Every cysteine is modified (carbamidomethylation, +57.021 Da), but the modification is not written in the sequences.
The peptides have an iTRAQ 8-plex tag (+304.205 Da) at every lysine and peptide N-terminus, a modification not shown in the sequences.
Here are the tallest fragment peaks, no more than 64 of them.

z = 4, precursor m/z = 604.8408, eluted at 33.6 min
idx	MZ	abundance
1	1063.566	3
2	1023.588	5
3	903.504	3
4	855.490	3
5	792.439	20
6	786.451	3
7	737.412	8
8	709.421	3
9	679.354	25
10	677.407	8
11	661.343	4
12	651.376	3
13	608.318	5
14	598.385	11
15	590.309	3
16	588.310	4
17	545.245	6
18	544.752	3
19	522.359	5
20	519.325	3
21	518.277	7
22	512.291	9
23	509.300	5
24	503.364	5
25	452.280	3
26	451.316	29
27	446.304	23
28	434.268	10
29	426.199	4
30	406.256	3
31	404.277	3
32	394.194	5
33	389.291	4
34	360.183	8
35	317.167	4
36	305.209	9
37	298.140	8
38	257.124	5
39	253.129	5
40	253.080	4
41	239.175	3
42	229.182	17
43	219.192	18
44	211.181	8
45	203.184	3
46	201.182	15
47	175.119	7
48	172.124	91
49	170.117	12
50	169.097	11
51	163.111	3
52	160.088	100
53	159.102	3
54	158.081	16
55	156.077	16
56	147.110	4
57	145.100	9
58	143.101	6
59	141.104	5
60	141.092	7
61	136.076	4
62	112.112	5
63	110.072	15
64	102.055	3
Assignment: FGLDPSKPAEDEAK
Confidence: probable, 90%
Elemental formula: C87[13C]21H174N25[15N]3O33
Intensity explained: 10%
Cleavages seen: 6 of 13
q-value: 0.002
Species: Penaeus vannamei
Neutral mass: 2415.334 Da
Explained peaks: [(102.055, "immonium E"), (451.316, "y1"), (452.280, "b1"), (509.300, "b2"), (522.359, "y2"), (677.407, "b7^2+"), (709.421, "a4"), (737.412, "b4"), (1063.566, "y7")]

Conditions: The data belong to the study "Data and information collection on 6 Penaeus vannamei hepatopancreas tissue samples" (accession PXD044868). Source organism: Penaeus vannamei. Proteolysis was carried out with trypsin. Spectrometer: Q Exactive HF.